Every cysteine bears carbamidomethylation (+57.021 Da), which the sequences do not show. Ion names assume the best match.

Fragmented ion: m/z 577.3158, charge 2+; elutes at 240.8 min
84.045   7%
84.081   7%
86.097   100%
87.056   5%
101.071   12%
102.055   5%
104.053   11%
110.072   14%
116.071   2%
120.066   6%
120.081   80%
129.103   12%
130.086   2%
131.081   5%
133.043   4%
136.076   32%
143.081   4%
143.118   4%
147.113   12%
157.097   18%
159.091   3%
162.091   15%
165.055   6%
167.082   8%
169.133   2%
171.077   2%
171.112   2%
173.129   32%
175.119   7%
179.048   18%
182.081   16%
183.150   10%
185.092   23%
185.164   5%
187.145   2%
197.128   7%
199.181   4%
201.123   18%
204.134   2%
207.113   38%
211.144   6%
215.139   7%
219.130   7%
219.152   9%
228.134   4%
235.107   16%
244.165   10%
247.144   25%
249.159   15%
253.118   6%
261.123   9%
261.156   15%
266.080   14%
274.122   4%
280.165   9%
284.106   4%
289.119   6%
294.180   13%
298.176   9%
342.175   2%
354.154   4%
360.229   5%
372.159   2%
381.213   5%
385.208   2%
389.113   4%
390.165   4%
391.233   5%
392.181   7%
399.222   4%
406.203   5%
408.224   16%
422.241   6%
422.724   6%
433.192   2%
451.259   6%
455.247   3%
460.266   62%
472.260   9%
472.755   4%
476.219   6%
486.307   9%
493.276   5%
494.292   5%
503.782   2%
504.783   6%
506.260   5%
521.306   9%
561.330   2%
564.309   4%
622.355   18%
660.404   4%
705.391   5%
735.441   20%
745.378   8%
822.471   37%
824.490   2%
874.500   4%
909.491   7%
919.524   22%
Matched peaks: K-NH3 immonium 84.081 | L/I immonium 86.097 | F immonium 120.081 | y1-H2O 129.103 | y1-NH3 130.086 | y1 147.113 | int(SP-CO) 157.097 | int(SP-H2O) 167.082 | int(SL-CO) 173.129 | int(SP) 185.092 | int(LT-CO) 187.145 | int(LT-H2O) 197.128 | int(SL) 201.123 | y2 204.134 | a2 207.113 | int(LT) 215.139 | b2 235.107 | y3 261.156 | int(PSL-H2O) 280.165 | int(PSL) 298.176 | int(SPSL) 385.208 | int(PSLT) 399.222 | y4 408.224 | y9-H2O 2+ 451.259 | y9 2+ 460.266 | y10 2+ 503.782 | y5 521.306 | y6 622.355 | y7 735.441 | y8 822.471 | y9 919.524
Interpretation: FSPSLTLFGGK [confident, 99%]
Modifications: none; Molecular formula: C55H84N12O15; Precursor mass error: -0.7 ppm; Source protein: Mediator of RNA polymerase II transcription subunit 16 (MED16, Q9Y2X0); Residues: 164-174; Organism: Homo sapiens; Neutral mass: 1152.617 Da; Residues whose order the peaks leave open: none

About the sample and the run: Organism(s): Homo sapiens. Experimental condition: material: peripheral blood mononuclear cell nuclear extract; treatment: none (nuclear proteome); extract: nuclear extract, FASP digest; method: label-free, SAX fractionation; fraction: SAX pH 11. Enzyme: trypsin. Peptide fragmentation: HCD.